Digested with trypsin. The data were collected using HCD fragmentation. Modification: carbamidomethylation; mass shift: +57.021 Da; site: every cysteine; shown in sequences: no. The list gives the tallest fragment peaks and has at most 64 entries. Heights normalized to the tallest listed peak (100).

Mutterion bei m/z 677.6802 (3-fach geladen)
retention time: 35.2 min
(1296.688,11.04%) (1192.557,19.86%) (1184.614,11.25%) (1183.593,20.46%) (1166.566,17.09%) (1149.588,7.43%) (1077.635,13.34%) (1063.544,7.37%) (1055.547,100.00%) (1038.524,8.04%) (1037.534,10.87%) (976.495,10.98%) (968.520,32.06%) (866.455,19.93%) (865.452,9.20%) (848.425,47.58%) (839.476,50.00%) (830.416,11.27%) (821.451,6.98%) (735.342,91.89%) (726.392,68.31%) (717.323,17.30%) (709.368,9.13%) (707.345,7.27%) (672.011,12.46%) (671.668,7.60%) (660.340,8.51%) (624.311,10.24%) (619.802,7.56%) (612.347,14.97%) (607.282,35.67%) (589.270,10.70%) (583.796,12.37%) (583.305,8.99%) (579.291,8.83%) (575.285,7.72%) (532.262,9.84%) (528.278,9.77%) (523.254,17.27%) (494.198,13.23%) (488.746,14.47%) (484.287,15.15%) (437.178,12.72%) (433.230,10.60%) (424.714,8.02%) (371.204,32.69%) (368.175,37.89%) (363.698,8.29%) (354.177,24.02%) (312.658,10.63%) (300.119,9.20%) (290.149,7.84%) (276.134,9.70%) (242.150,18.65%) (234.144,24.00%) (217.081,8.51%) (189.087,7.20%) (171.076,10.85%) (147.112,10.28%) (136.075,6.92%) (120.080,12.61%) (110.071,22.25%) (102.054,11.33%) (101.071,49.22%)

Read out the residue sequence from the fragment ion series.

For the precursor at m/z 677.6802 in charge state 3+, the neutral mass is 2030.019 Da.

Beginning at water plus a proton (19.018), read the y ions from the C-terminus:
y1 147.112: +128.094 = K
y2 234.144: +87.032 = S
y3 371.204: +137.060 = H
y4 484.287: +113.083 = L/I
y5 612.347: +128.060 = Q
y6 726.392: +114.045 = N
y7 839.476: +113.084 = L/I
y8 968.520: +129.044 = E
y9 1055.547: +87.027 = S
y11 1296.688: +241.141 = perhaps L/I + Q (order unknown)
Remainder from the last y ion to MH+: 734.34 = unidentified residues

Starting from a proton (1.007), the b series reads from the N-terminus:
b ion 300.119: +299.112 = unidentified residues
b ion 437.178: +137.059 = H
b ion 494.198: +57.020 = G
b ion 607.282: +113.084 = L/I
b ion 735.342: +128.060 = Q
b ion 848.425: +113.083 = L/I
b ion 1192.557: +344.132 = unidentified residues

Across the two ladders, b 848.425 to the complement of y 1055.547: 128.06 = Q

Result: [299.112]HGLQLQSELNQLHSK, incomplete where a mass is shown. L stands for leucine or isoleucine, which have the same mass.

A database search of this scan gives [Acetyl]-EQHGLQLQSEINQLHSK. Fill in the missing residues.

[Acetyl]-EQ accounts for the 299.112 gap (calc. 299.112).
Whole peptide: calculated 2030.018 Da, measured 2030.019.

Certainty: 99%
Identified fragments:
- Q immonium, 101.071
- E immonium, 102.054
- H immonium, 110.071
- y1+, 147.112
- internal SE-CO, 189.087
- internal SE, 217.081
- y2+, 234.144
- internal LQ, 242.150
- b2+, 300.119
- y3-NH3+, 354.177
- y6++, 363.698
- b6++, 368.175
- y3+, 371.204
- b7++, 424.714
- b3+, 437.178
- y4+, 484.287
- b8++, 488.746
- b4+, 494.198
- b9-H2O++, 523.254
- y9++, 528.278
- b9++, 532.262
- a5+, 579.291
- y10-H2O++, 583.305
- y10-NH3++, 583.796
- b5-H2O+, 589.270
- b5+, 607.282
- y5+, 612.347
- a6+, 707.345
- y6-NH3+, 709.368
- y6+, 726.392
- b6+, 735.342
- b7-H2O+, 830.416
- y7+, 839.476
- b7+, 848.425
- y15++, 866.455
- y8+, 968.520
- y9-H2O+, 1037.534
- y9-NH3+, 1038.524
- y9+, 1055.547
- b10+, 1192.557
- y11+, 1296.688